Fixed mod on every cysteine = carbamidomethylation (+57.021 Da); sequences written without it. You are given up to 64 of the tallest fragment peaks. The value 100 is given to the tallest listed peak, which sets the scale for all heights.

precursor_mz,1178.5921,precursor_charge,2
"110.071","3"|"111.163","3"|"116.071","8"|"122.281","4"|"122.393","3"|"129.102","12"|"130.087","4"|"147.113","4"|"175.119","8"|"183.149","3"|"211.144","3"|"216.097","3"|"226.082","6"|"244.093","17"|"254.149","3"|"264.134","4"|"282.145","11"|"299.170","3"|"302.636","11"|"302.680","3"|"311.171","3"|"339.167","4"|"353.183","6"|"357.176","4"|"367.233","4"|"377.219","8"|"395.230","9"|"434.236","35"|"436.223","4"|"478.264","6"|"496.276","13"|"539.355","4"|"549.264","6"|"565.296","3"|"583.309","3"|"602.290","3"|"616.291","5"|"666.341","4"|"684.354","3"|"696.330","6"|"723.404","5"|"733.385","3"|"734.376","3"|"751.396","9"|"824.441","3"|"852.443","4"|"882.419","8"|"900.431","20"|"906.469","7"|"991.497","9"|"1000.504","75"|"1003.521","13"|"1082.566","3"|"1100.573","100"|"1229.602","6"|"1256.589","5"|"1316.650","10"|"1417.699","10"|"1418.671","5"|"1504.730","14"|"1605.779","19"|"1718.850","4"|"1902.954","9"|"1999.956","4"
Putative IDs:
#1 ENLPPSLTSTSEPPPLFDGTTR	99%
Precursor mass error: +4.3 ppm
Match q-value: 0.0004
Protein: GST N-terminal domain-containing protein (LOC100842990, I1H6R7)
Location: 71-92
Protein's organism: Brachypodium distachyon
Observed mass: 2355.170 Da
Fragment annotation: 175.119 y1, 377.219 y3, 434.236 y4, 549.264 y5, 696.330 y6, 906.469 y8, 1003.521 y9, 1100.573 y10, 1316.650 y12, 1417.699 y13, 1504.730 y14, 1605.779 y15, 1718.850 y16, 1902.954 y18, 1000.504 y19^2, 244.093 b2, 357.176 b3, 751.396 b7, 852.443 b8, 1082.566 y10-18, 991.497 y19-18^2, 226.082 b2-18, 339.167 b3-18, 436.223 b4-18, 733.385 b7-18, 734.376 b7-17, 216.097 a2, 723.404 a7, 183.149 LP-28 internal, 211.144 LP internal, 264.134 PPS-18 internal, 282.145 PPS internal, 395.230 LPPS internal, 496.276 PPSLT internal, 583.309 PPSLTS internal

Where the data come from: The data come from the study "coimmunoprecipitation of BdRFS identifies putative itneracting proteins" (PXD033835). The biological material was derived from Brachypodium distachyon. Co-IP eluates run briefly on 12.5% SDS-PAGE, excised as single band, reduced, alkylated, in-gel trypsin digested; nanoLC on C18 PepMap 25 cm, 30 min gradient; Q Exactive HF-X top-15 DDA with HCD. Sample details: material: leaf; health: healthy; extract: co-immunoprecipitation eluate, in-gel trypsin digest. Protease used: trypsin. For these spectra the fragmentation method was HCD.